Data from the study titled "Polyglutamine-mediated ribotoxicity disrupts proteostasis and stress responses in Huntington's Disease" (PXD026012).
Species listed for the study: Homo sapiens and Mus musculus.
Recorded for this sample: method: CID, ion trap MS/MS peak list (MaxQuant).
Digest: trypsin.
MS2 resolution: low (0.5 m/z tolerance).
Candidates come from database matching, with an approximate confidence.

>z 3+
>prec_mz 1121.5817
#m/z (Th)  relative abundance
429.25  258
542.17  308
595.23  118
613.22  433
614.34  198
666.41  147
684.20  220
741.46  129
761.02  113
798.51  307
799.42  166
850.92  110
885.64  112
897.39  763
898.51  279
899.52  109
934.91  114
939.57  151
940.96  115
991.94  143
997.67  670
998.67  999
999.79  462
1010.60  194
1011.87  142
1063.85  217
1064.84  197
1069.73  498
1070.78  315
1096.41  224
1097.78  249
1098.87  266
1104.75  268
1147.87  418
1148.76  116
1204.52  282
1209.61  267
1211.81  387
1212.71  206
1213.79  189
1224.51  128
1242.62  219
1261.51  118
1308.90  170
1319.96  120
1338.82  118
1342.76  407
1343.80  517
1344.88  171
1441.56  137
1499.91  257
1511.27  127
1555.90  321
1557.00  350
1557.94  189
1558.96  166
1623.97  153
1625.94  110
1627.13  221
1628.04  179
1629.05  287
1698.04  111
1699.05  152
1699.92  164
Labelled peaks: y9 = 939.57, y20++ = 998.67, y10 = 1010.60, b10 = 1069.73, b10 M+1 = 1070.78, y22++ = 1098.87, y23++ = 1147.87, y12 = 1209.61
Putative peptide: LAKDSNTILLPSNPGDVTSMVAQAMGVYGALTK (very likely, 90%)
Modifications: none | Formula: C146H244N38O48S2 | Precursor error: -0.9 ppm | Intensity explained: 20% | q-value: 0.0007 | Protein match: Stomatin-like protein 2, mitochondrial (STOML2, Q9UJZ1) | Precursor neutral mass: 3361.723 Da